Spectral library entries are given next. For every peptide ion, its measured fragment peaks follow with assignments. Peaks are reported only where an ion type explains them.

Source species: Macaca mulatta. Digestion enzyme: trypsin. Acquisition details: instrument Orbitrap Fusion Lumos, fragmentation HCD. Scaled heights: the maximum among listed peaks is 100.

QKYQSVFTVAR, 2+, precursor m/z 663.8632
136.0759, 7% "immonium Y";
143.1179, 50% "VA-CO internal";
171.1127, 17% "VA internal";
175.1191, 17% "y1";
239.1504, 52% "b2-H2O";
240.1345, 33% "b2-NH3";
246.1574, 9% "y2";
257.1607, 5% "b2";
292.1313, 6% "YQ internal";
403.2024, 9% "b3-NH3";
420.2256, 15% "b3";
446.2719, 10% "y4";
593.3414, 34% "y5";
599.8351, 7% "y10²⁺";
654.8580, 82% "parent-H2O²⁺";
655.3572, 100% "parent-H2O²⁺+i";
779.4409, 57% "y7";
890.4742, 11% "y8-NH3";
907.5020, 58% "y8";
1070.5626, 98% "y9"
Conf.: near certain

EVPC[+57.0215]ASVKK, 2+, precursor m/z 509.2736
102.0546, 2% "a1";
129.1019, 39% "y1-H2O";
130.0859, 9% "y1-NH3";
133.0427, 4% "immonium C(cam)";
147.1124, 18% "y1";
201.1231, 57% "a2";
211.1078, 6% "b2-H2O";
228.1716, 3% "VK internal";
229.1181, 9% "b2";
230.0966, 3% "PC[+57.0215]-CO internal";
257.1964, 3% "y2-H2O";
258.0900, 6% "PC[+57.0215] internal";
275.2076, 9% "y2";
374.2771, 3% "y3";
386.2136, 5% "y7-H2O²⁺";
395.2184, 100% "y7²⁺";
416.1602, 3% "PC[+57.0215]AS internal";
461.3101, 2% "y4";
515.2316, 3% "PC[+57.0215]ASV internal";
532.3466, 6% "y5";
692.3743, 10% "y6";
789.4291, 74% "y7"
Conf.: near certain